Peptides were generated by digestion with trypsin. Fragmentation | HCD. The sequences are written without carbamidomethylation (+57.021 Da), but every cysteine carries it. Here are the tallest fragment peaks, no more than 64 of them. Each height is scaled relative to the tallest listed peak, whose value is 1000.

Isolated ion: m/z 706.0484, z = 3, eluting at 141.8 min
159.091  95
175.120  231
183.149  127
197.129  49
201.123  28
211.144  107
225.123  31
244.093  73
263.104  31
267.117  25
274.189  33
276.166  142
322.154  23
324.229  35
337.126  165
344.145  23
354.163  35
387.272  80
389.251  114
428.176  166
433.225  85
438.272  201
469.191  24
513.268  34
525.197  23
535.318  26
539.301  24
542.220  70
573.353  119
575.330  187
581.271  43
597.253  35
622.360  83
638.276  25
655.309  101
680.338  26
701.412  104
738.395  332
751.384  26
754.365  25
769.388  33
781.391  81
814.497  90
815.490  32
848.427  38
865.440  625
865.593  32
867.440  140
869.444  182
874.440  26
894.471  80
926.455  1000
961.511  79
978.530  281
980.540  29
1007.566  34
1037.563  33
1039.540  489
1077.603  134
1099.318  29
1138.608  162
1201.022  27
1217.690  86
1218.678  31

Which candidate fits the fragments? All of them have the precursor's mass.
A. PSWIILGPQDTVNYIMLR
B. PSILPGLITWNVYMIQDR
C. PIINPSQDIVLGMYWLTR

Answer C: PIINPSQDIVLGMYWLTR.

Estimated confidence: 99%
Fragment assignments:
* 175.120 = y1
* 276.166 = y2
* 389.251 = y3
* 575.330 = y4
* 738.395 = y5
* 869.444 = y6
* 926.455 = y7
* 1039.540 = y8
* 1138.608 = y9
* 211.144 = b2
* 324.229 = b3
* 438.272 = b4
* 535.318 = b5
* 622.360 = b6
* 865.440 = b8
* 978.530 = b9
* 1077.603 = b10
* 183.149 = a2
* 244.093 = int. QD
* 428.176 = int. PSQD
* 159.091 = imm W